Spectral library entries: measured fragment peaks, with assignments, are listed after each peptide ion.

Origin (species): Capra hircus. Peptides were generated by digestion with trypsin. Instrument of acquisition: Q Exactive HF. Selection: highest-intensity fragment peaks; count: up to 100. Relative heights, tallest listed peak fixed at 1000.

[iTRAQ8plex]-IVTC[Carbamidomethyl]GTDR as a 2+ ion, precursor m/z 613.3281
1. 112.0870	114 (imm R-NH3)
2. 130.0978	23
3. 133.0428	87 (imm C(cam))
4. 139.0868	40
5. 141.0927	69
6. 141.1026	56
7. 143.1033	56
8. 145.1005	120
9. 147.1086	150
10. 149.1164	35
11. 157.0962	23
12. 158.0561	32
13. 158.0922	107 (y1-NH3+)
14. 159.1042	66
15. 163.1112	86
16. 165.1175	44
17. 168.1384	94
18. 172.1143	21
19. 175.1190	882 (y1+)
20. 185.1650	21
21. 188.1469	20
22. 196.1332	28
23. 201.1820	219
24. 203.1834	127
25. 205.1906	49
26. 213.1596	31
27. 217.0819	26 (int(TD))
28. 218.0595	31 (int(C[Carbamidomethyl]G))
29. 219.1919	79
30. 221.1939	43
31. 228.0979	28
32. 255.1093	31
33. 256.0926	30
34. 262.0864	69 (int(TC[Carbamidomethyl]))
35. 269.1779	19
36. 271.1833	46
37. 273.1204	94 (y2-NH3+)
38. 290.1457	46 (y2+)
39. 299.1787	27
40. 301.0964	31 (int(TC[Carbamidomethyl]G-H2O))
41. 304.2259	99
42. 305.2079	164
43. 319.1066	89 (int(TC[Carbamidomethyl]G))
44. 343.1430	41
45. 356.1560	19
46. 374.1644	45 (y3-NH3+)
47. 390.2985	129 (a1+)
48. 391.1930	28 (y3+)
49. 402.1433	19
50. 413.1776	36
51. 417.3035	25
52. 418.2928	506 (b1+)
53. 420.1541	28 (int(TC[Carbamidomethyl]GT))
54. 431.1893	74 (y4-NH3+)
55. 434.1342	60 (int(C[Carbamidomethyl]GTD))
56. 448.2156	165 (y4+)
57. 489.3635	27
58. 517.3620	167 (b2+)
59. 533.2629	18
60. 535.1820	34
61. 548.2145	18
62. 573.2066	31
63. 591.2177	106 (y5-NH3+)
64. 600.3958	28 (b3-H2O+)
65. 608.2440	145 (y5+)
66. 618.4089	31 (b3+)
67. 634.2383	19
68. 665.2694	45
69. 674.2592	33
70. 691.2828	34 (y6-H2O+)
71. 692.2665	70 (y6-NH3+)
72. 709.2927	386 (y6+)
73. 717.3569	27
74. 719.2781	18
75. 764.3394	53
76. 774.3150	18
77. 790.3539	40 (y7-H2O+)
78. 791.3370	29 (y7-NH3+)
79. 808.3614	677 (y7+)
80. 818.3455	118
81. 830.4397	35
82. 835.4628	22 (b5+)
83. 877.4205	93
84. 887.4178	18
85. 891.4227	18
86. 903.4345	52
87. 904.4211	35
88. 921.4453	1000
89. 1003.4509	18
90. 1005.4612	49
91. 1007.4681	99
92. 1039.5261	19
93. 1051.5375	20 (b7+)
94. 1061.5289	34
95. 1065.5470	43
96. 1067.5537	33
97. 1077.5330	59
98. 1079.5424	162
99. 1083.5532	218
100. 1085.5554	142
Assignment confidence: 99%

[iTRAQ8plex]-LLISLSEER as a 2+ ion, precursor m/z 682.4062
1. 101.0711	62
2. 102.0551	65 (imm E)
3. 103.0876	43
4. 107.9087	39
5. 110.0712	294
6. 112.0874	64 (imm R-NH3)
7. 127.0870	46
8. 130.0656	47
9. 130.0972	43
10. 131.6929	37
11. 133.0432	59
12. 136.0760	193
13. 139.0865	132
14. 141.0922	243
15. 143.1075	41
16. 145.1006	127
17. 147.1097	251
18. 149.1152	89
19. 155.0818	98
20. 156.7366	37
21. 158.0927	138 (y1-NH3+)
22. 159.1038	161
23. 163.1115	60
24. 169.0977	38
25. 169.1338	122
26. 171.0551	45
27. 175.1188	653 (y1+)
28. 183.1127	48
29. 197.1288	76
30. 199.1809	76
31. 201.1233	70
32. 201.1812	224
33. 203.1836	336
34. 205.1906	147
35. 213.7309	34
36. 215.1402	45
37. 219.1932	89
38. 221.1946	168
39. 227.1759	93
40. 227.4248	88
41. 238.1197	53
42. 255.1449	46
43. 256.1296	42
44. 266.1508	53
45. 269.1248	119
46. 270.1104	70
47. 287.1365	96 (y2-NH3+)
48. 296.1975	67
49. 304.1612	416 (y2+)
50. 304.2250	105
51. 305.2074	218
52. 314.2115	62
53. 357.1595	80
54. 376.2441	101
55. 390.2996	101 (a1+)
56. 404.2798	48
57. 409.2814	62
58. 418.2921	609 (b1+)
59. 419.2431	138
60. 427.2926	47 (int(LISL))
61. 451.3134	108
62. 482.2282	38
63. 485.1970	44
64. 490.2903	164
65. 503.2128	48 (y4-NH3+)
66. 503.3760	80
67. 520.2336	81 (y4+)
68. 531.3737	289 (b2+)
69. 588.3813	51
70. 603.3658	49
71. 633.3217	72 (y5+)
72. 644.4626	75 (b3+)
73. 688.3385	64
74. 713.4839	63 (b4-H2O+)
75. 718.3929	199
76. 720.3507	305 (y6+)
77. 731.4857	72 (b4+)
78. 789.4360	104
79. 833.4343	295 (y7+)
80. 888.4954	46
81. 904.9579	39
82. 946.5203	582 (y8+)
83. 947.5388	53
84. 956.5168	41
85. 1041.5923	81
86. 1059.6047	1000
87. 1143.6155	82
88. 1145.6056	42
89. 1157.5717	77
90. 1182.6732	52
91. 1199.6924	93
92. 1215.6932	72
93. 1217.7039	272
94. 1221.7058	60
95. 1223.7369	46
Assignment confidence: 99%

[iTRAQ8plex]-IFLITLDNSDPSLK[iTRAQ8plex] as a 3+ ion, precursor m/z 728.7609
1. 129.1028	42
2. 137.2126	21
3. 139.0868	63
4. 141.0918	125
5. 143.1088	65
6. 145.1008	132
7. 147.1094	196
8. 149.1171	77
9. 152.5302	24
10. 157.0977	177 (int(PS-CO))
11. 159.1044	56
12. 160.0874	23
13. 163.1118	69
14. 165.1189	25
15. 167.0822	111 (int(PS-H2O))
16. 169.1342	38
17. 171.1451	25
18. 171.2834	29
19. 173.1295	30
20. 183.1138	31
21. 184.0715	30
22. 185.0566	73
23. 185.0921	146 (int(PS))
24. 187.1443	248
25. 188.1109	22
26. 197.1295	89
27. 201.1827	188
28. 202.0837	62
29. 203.1836	199
30. 205.1916	77
31. 213.0523	33
32. 213.0876	26 (int(DP))
33. 215.1414	148
34. 219.1930	185
35. 221.1945	194
36. 223.2018	70
37. 227.4233	123
38. 229.1191	60 (int(LD))
39. 230.0779	120 (int(DN))
40. 233.1336	38
41. 233.1631	32 (int(FL-CO))
42. 261.1600	62 (int(FL))
43. 271.1104	24
44. 280.1658	43
45. 282.0728	42
46. 282.1086	48
47. 283.1839	49
48. 299.0996	60 (int(DNS-H2O))
49. 300.0828	31
50. 304.2225	58
51. 305.2089	261 (whole tag)
52. 310.2124	44 (int(LIT-H2O))
53. 317.1094	40 (int(DNS))
54. 328.2234	25 (int(LIT))
55. 330.1659	81 (int(TLD))
56. 339.7277	79
57. 374.7456	173 (y4++)
58. 390.3019	103 (a1+)
59. 414.1288	34
60. 415.2392	45
61. 417.2978	45
62. 418.2933	892 (b1+)
63. 430.2629	23
64. 432.1350	26 (int(DNSD))
65. 437.7884	58
66. 446.7930	87
67. 451.3150	637 (y1+)
68. 457.2819	23
69. 480.8330	26
70. 512.2928	46
71. 530.3019	26
72. 537.3686	149 (a2+)
73. 564.3979	273 (y2+)
74. 565.3613	1000 (b2+)
75. 633.4260	45 (y3-H2O+)
76. 650.4501	178 (a3+)
77. 651.4316	322 (y3+)
78. 661.4163	58
79. 677.4520	33
80. 678.4459	927 (b3+)
81. 730.4700	31 (y4-H2O+)
82. 748.4854	655 (y4+)
83. 763.5330	41 (a4+)
84. 764.5467	26
85. 791.5325	303 (b4+)
86. 848.5523	61
87. 849.5693	33
88. 863.5155	25 (y5+)
89. 874.5681	210 (b5-H2O+)
90. 892.5786	117 (b5+)
91. 987.6537	30 (b6-H2O+)
92. 1120.6810	38 (b7+)
93. 1121.7025	30
Assignment confidence: 99%